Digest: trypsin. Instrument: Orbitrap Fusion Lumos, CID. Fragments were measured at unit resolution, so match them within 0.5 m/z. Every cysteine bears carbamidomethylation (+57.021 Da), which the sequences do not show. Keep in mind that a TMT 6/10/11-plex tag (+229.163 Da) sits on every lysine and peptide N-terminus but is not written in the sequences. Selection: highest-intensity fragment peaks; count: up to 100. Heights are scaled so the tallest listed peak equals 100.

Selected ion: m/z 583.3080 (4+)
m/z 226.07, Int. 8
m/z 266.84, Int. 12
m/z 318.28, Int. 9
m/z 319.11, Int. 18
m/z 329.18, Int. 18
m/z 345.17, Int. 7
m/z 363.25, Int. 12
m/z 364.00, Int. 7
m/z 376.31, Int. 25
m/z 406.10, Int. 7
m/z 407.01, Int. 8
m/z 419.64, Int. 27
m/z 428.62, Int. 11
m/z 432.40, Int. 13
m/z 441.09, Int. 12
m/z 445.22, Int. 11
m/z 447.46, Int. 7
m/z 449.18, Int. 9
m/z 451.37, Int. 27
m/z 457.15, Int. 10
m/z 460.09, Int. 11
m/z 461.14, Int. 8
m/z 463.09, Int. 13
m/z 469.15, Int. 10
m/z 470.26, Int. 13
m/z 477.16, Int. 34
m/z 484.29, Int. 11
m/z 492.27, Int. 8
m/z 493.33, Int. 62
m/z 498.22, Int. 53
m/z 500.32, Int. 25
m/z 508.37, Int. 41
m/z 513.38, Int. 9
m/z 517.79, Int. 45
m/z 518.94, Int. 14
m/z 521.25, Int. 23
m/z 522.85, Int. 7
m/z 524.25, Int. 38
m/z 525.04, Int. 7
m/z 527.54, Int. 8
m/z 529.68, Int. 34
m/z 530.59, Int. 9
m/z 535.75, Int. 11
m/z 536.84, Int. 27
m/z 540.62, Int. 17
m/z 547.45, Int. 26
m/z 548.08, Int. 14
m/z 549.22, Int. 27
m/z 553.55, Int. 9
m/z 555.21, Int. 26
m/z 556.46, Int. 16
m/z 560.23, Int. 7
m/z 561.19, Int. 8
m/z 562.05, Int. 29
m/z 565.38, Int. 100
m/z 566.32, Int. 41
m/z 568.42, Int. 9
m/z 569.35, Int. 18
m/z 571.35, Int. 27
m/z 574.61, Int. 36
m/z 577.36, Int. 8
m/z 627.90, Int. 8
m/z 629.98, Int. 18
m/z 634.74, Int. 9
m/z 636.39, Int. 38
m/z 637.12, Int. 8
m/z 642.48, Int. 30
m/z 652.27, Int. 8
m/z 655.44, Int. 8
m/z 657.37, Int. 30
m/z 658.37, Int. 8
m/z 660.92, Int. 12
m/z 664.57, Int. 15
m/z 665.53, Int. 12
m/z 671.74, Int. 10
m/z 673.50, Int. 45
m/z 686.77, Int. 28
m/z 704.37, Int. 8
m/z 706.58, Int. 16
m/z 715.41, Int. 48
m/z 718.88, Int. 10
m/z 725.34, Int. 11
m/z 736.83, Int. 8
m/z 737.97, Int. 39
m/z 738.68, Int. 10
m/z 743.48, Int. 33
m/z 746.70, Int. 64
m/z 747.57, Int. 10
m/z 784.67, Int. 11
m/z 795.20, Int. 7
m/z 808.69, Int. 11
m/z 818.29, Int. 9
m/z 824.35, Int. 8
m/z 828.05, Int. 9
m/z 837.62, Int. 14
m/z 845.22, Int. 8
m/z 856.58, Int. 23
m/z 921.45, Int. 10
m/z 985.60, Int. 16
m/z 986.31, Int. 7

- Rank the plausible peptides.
  EGIITIESQDGGPFPQLGSR
Match confidence: very high

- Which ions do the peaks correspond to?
  b12(2+) 715.41, y13(2+) 673.50, y10(2+) 508.37, y14(2+) 737.97, b5 743.48, b4 642.48, y6 657.37, b6 856.58, y3 319.11, y12(2+) 629.98, b7 985.60, b14(2+) 837.62, y4 432.40, y16(2+) 845.22, y5 560.23